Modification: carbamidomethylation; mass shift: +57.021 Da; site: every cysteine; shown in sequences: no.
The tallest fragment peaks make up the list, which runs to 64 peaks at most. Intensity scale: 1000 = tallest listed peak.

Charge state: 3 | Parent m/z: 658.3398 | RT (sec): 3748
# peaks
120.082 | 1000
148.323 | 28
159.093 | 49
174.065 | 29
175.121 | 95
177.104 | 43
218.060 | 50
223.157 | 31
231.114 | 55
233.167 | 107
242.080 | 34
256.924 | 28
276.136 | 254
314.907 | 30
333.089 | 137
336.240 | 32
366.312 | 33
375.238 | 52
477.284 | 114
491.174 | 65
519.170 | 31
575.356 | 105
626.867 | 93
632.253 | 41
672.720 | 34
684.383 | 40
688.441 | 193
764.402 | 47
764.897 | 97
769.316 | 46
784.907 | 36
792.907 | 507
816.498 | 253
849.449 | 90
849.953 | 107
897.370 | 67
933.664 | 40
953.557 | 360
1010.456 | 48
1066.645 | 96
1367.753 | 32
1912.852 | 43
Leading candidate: AGFIGCDWLHQISLTVR, near certain, 99%
Modified residues: only the fixed ones | Formula: C89H137N25O24S | Theoretical neutral mass: 1971.9989 Da | Mass error: -0.7 ppm | Bonds covered: 12 of 16 | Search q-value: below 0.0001 | Measured neutral mass: 1971.998 Da
What each peak is: {"y1": 175.121, "y3": 375.238, "y5": 575.356, "y6": 688.441, "y7": 816.498, "y8": 953.557, "y8^2": 477.284, "y9": 1066.645, "y10^2": 626.867, "y11": 1367.753, "y11^2": 684.383, "y12^2": 764.402, "y13^2": 792.907, "y14^2": 849.449, "b3": 276.136, "internal GC": 218.060, "internal GCD": 333.089, "internal GCDW": 519.170, "imm(F)": 120.082, "imm(W)": 159.093, "y14^2 13C": 849.953}

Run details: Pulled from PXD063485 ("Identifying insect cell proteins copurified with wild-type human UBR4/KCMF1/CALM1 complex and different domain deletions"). Sample source (organism): Trichoplusia ni. Experimental condition: strain: High Five cells; material: purified recombinant human UBR4/KCMF1/CALM1 complex with copurified insect proteins; extract: HisTrap affinity and size-exclusion purification. The digesting enzyme was trypsin. The peptide ions were fragmented by HCD; the mass spectrometer was Orbitrap Exploris 480.